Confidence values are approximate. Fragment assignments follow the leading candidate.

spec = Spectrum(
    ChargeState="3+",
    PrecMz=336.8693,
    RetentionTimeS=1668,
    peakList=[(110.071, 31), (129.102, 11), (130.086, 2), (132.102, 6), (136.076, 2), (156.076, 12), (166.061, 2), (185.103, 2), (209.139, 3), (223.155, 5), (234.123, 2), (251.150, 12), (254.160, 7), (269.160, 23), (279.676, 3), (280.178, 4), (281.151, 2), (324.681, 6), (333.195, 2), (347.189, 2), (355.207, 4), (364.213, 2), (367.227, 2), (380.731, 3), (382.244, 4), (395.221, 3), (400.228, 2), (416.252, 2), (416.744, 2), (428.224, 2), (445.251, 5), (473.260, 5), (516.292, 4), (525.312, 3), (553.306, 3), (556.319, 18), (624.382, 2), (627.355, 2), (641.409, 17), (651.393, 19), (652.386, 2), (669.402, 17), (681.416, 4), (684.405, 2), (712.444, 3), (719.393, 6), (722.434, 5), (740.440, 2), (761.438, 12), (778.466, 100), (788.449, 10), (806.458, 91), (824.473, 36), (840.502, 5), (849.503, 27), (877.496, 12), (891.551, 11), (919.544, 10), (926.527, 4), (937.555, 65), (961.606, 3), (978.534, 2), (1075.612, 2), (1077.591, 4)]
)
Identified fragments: immonium H (110.07) | y1 (132.10) | y2-H2O (251.15) | y2 (269.16) | y3 (382.24) | internal SSKL (416.25) | internal PRSS (428.22) | internal PRSSK (556.32) | b6 (627.36) | internal PRSSKL (669.40) | y6 (684.41) | a7 (712.44) | b7-H2O (722.43) | b7 (740.44) | y7 (840.50) | a8 (849.50) | b8 (877.50) | y8-H2O (919.54) | y8 (937.56)
Peptide: APRSSKLHL (confidence 95%)
Precursor error: -1.5 ppm; Matched intensity: 37%; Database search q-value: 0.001; Protein's organism: Homo sapiens

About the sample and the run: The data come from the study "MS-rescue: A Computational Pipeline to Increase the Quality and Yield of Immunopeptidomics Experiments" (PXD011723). Organism(s): Homo sapiens. Recorded for this sample: strain: Jurkat; material: cells; health: T-cell acute lymphoblastic leukemia; treatment: lysis with Triton X-100; dose: 0.113% (w/v); detergent concentration: high relative to critical micelle concentration; extract: HLA class I immunoprecipitation (W6/32); fraction: pooled odd fractions. No protease step here; the peptides were measured undigested. Mass spectrometer used: Orbitrap Fusion Lumos.